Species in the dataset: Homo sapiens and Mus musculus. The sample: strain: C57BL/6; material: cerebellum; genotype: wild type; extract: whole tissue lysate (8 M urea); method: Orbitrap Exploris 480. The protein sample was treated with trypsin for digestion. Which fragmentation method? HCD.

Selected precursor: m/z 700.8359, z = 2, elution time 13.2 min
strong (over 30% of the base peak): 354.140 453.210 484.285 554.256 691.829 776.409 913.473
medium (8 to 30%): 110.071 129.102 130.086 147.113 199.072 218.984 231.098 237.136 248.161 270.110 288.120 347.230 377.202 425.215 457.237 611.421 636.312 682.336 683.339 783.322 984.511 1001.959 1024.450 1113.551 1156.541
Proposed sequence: ESAEAHGTIQTEK, 99%
Modified residues: none
Elemental formula: C57H93N17O24
Mass error: -0.5 ppm
Intensity explained: 55%
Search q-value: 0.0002
Source protein: Keratin-like protein KRT222 (Krt222, Q8CCX5)
Location: 210-222
Taxon: Mus musculus
Observed mass: 1399.657 Da
Assigned peaks: parent-H2O^2 at 691.829, b11-H2O^2 at 554.256, y8 at 913.473, y7 at 776.409, y1 at 147.113, immonium H at 110.071, y9 at 984.511, y1-H2O at 129.102, y8^2 at 457.237, int. TE at 231.098, y3 at 377.202, b2-H2O at 199.072, y1-NH3 at 130.086, b3-H2O at 270.110, b10 at 1024.450, y10 at 1113.551, b8 at 783.322, b3 at 288.120, y12^2 at 636.312